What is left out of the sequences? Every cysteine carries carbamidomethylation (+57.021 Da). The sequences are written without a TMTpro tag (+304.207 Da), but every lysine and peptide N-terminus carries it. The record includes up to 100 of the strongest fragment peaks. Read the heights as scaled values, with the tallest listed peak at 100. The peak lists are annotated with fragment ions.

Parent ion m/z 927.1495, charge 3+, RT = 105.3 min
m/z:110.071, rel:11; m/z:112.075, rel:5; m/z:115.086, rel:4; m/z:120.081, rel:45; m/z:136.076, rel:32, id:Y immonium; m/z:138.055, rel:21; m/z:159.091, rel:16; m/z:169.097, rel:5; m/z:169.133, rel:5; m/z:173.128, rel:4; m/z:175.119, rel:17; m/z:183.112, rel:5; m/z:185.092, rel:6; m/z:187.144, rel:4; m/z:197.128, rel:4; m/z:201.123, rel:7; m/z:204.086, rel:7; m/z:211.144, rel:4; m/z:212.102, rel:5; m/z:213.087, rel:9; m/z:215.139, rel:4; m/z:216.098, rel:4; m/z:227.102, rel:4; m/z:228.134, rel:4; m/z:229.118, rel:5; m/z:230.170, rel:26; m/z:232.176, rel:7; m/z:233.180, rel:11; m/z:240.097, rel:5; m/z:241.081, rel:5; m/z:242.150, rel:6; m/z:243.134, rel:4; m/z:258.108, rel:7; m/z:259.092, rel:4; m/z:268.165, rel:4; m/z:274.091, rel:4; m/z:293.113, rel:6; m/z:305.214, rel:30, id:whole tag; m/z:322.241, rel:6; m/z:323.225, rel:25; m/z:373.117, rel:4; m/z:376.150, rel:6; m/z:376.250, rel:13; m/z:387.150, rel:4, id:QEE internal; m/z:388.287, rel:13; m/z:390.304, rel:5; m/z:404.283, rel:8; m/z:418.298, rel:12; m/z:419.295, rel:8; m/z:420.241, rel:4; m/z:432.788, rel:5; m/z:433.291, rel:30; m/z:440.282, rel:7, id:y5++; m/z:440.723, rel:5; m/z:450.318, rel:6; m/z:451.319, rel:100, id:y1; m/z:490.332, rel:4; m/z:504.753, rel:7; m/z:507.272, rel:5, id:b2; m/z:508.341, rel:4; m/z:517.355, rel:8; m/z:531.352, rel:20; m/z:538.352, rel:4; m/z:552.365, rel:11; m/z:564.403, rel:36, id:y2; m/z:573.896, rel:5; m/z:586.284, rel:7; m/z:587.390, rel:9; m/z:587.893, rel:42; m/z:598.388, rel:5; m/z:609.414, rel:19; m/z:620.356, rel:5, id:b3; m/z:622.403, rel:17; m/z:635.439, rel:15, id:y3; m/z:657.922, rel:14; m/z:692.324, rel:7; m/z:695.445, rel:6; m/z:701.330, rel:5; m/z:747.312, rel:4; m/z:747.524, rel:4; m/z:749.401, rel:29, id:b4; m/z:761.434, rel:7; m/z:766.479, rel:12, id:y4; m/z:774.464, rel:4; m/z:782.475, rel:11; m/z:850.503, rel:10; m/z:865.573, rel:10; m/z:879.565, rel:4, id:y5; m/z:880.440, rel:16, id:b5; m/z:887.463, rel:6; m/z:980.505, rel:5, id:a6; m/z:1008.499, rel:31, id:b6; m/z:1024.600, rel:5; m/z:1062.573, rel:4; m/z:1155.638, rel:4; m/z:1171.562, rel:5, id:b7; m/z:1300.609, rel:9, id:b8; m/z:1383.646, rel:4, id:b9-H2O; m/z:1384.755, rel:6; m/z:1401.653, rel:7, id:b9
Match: SDLEMQYETLQEELMALK - confident, 99%
Mods: only the fixed ones | Theoretical neutral mass: 2778.4317 Da | Mass error: -1.8 ppm | From protein: Keratin, type I cytoskeletal 9 (KRT9, P35527) | Protein positions: 272-289 | Species: Homo sapiens

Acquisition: Source organism: Homo sapiens. The digestion used trypsin. Fragmentation: HCD; instrument: Orbitrap Exploris 480.